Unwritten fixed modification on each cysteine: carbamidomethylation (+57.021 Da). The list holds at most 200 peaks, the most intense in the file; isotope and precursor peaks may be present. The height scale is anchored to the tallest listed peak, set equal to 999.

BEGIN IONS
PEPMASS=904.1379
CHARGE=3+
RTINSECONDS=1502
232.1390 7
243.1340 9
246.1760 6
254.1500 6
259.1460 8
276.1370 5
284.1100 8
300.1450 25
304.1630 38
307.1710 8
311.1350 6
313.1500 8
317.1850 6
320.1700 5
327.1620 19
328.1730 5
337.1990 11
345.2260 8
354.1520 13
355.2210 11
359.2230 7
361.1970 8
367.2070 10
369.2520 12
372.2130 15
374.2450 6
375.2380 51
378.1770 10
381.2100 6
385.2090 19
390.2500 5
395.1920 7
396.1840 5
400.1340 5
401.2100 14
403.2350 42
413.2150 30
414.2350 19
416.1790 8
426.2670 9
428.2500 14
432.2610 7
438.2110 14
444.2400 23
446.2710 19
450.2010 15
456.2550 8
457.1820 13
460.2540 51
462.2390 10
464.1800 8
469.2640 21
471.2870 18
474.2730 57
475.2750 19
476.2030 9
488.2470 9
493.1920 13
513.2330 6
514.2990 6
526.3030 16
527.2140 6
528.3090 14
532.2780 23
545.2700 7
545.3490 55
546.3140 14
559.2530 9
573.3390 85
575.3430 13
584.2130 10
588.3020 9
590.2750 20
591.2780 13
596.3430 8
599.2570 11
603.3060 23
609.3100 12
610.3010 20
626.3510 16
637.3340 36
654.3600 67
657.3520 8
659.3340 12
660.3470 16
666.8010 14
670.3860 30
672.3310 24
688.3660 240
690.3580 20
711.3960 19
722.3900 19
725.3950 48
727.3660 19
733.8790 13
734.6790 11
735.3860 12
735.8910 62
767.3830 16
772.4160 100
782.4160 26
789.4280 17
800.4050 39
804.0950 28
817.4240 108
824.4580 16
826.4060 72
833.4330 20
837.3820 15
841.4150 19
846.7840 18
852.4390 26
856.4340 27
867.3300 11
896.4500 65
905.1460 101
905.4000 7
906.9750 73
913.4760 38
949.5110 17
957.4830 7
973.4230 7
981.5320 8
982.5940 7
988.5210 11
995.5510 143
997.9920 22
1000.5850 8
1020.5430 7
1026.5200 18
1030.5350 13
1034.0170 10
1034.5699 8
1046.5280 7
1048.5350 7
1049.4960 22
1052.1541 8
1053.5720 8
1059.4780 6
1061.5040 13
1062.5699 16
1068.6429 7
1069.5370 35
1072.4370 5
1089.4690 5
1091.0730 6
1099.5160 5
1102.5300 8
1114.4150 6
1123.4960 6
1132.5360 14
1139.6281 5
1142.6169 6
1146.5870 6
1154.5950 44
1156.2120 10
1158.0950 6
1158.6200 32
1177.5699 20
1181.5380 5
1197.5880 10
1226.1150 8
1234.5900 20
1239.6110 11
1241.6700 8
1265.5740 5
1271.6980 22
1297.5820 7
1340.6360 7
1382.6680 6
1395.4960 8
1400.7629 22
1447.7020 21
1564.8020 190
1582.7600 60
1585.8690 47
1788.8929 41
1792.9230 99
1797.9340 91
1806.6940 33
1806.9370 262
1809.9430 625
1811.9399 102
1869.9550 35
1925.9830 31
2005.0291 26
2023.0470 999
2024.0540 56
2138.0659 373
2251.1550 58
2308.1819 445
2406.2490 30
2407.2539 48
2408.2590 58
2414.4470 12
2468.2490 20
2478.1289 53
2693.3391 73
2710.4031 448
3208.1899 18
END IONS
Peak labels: y4 = 444.2400; y6 = 588.3020; y7 = 659.3340; y8 = 772.4160; y13 = 1241.6700; y16 = 1585.8690; y18 = 1797.9340; y20 = 1925.9830; y21 = 2023.0470; y22 = 2138.0659; y22++ = 1069.5370; y23 = 2251.1550; y24 = 2308.1819; y24++ = 1154.5950; b3 = 304.1630; b4 = 403.2350; b5 = 460.2540; b6 = 573.3390; b7 = 688.3660; b10 = 913.4760; y11-H2O++ = 526.3030; y21-H2O = 2005.0291; a4 = 375.2380; a5 = 432.2610; p = 2710.4031; int(VGLD) = 385.2090; y21 iso1 = 2024.0540
Putative IDs:
- VGFVGLDPGAPDSTRDGALLIAGSEAPK, good, 90%
Formula: C119H192N32O40 | Error: -2.0 ppm | Share of listed intensity explained: 43% | Backbone bonds with an ion: 13 of 27 | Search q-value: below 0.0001 | Protein's organism: Mus musculus | Neutral mass: 2709.392 Da

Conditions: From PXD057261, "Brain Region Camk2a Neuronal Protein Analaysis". The origin of the sample is Mus musculus. Experimental condition: extract: BONCAT-labelled protein enrichment (DBCO beads). Protein digestion was performed with trypsin. MS used: timsTOF Pro.